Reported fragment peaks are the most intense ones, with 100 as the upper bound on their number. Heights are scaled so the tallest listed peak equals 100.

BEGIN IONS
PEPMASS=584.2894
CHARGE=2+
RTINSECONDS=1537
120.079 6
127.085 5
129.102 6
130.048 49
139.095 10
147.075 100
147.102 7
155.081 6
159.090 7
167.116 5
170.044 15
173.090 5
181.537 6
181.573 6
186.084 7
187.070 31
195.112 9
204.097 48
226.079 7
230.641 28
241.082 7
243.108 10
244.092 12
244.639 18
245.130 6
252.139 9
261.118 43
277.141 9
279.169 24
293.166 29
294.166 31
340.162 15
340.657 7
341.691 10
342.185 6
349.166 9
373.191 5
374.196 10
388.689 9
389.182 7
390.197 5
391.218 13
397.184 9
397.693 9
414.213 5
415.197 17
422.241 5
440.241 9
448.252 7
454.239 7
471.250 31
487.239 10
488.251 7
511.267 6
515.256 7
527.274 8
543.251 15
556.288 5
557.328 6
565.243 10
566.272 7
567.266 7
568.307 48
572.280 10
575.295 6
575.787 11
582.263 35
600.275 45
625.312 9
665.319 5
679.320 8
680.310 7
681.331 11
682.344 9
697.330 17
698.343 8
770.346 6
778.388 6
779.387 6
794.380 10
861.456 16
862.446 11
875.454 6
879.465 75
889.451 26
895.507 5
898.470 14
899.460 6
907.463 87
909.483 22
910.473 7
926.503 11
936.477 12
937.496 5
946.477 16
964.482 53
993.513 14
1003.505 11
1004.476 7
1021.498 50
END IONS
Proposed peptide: EERQGPPLGGQ
Conf.: 99%
Close rivals: none
Mods: none
Error: -3.2 ppm
Cleavages seen: 9 of 10
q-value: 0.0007
Species: Homo sapiens
Measured neutral mass: 1166.564 Da
Residues the ladder does not order: none
Ions assigned: y1 = 147.08 | y2 = 204.10 | y3 = 261.12 | y4 = 374.20 | y5 = 471.25 | y6 = 568.31 | y9 = 909.48 | b3 = 415.20 | b4 = 543.25 | b5 = 600.28 | b6 = 697.33 | b6++ = 349.17 | b7 = 794.38 | b7++ = 397.69 | b8 = 907.46 | b8++ = 454.24 | b9 = 964.48 | b10 = 1021.50 | y1-NH3 = 130.05 | y2-NH3 = 187.07 | y3-H2O = 243.11 | y3-NH3 = 244.09 | b2-H2O = 241.08 | b3-H2O = 397.18 | b5-H2O = 582.26 | b6-H2O = 679.32 | b6-NH3 = 680.31 | b6-H2O++ = 340.16 | b6-NH3++ = 340.66 | b7-H2O++ = 388.69 | b7-NH3++ = 389.18 | b8-H2O = 889.45 | b9-H2O = 946.48 | b10-H2O = 1003.51 | b10-NH3 = 1004.48 | a4 = 515.26 | a5 = 572.28 | a8 = 879.47 | a10 = 993.51 | p-H2O++ = 575.30 | p-NH3++ = 575.79 | int(GP-CO) = 127.09 | int(GP) = 155.08 | int(PP-CO) = 167.12 | int(PP) = 195.11 | int(RQG) = 342.19 | int(PPLGG) = 422.24

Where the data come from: The sample derives from Homo sapiens. Experimental condition: material: tear fluid; extract: endogenous peptides (10 kDa filtrate). No digest: the peptides were measured without adding a protease. How were the spectra acquired? On Orbitrap Eclipse, using HCD.